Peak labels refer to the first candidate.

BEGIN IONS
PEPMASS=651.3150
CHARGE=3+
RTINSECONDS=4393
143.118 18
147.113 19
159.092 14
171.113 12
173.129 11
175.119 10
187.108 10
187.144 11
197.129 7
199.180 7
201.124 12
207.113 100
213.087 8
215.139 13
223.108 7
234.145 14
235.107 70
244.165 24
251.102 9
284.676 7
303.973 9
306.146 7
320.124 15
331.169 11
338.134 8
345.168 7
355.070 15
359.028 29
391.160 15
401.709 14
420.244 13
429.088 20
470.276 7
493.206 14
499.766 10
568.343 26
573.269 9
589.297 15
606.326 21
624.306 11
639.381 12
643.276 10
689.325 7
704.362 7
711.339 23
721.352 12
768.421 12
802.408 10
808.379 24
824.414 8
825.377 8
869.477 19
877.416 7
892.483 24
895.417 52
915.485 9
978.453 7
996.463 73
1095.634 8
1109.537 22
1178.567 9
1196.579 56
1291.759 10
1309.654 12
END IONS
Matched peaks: 147.113 = y1, 234.145 = y2, 420.244 = y3, 606.326 = y4, 721.352 = y5, 808.379 = y6, 895.417 = y7, 996.463 = y8, 1109.537 = y9, 1196.579 = y10, 1309.654 = y11, 235.107 = b2, 306.146 = b3, 643.276 = b6, 589.297 = y4-NH3, 877.416 = y7-H2O, 978.453 = y8-H2O, 1178.567 = y10-H2O, 825.377 = b8-H2O, 207.113 = a2, 173.129 = internal LS-CO, 187.144 = internal LT-CO, 197.129 = internal LT-H2O, 201.124 = internal LS, 215.139 = internal LT, 223.108 = internal SY-CO, 251.102 = internal SY, 320.124 = internal SSY-H2O, 338.134 = internal SSY, 159.092 = W immonium
Best candidate: YAASSYLSLTSSDWK(cm)SK - favoured

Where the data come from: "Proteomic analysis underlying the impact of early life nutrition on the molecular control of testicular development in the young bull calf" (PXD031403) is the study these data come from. Sample species: Bos taurus. Sample details: material: testes parenchyma. Cleaved with trypsin. The instrument was Q Exactive, and the fragmentation method was HCD.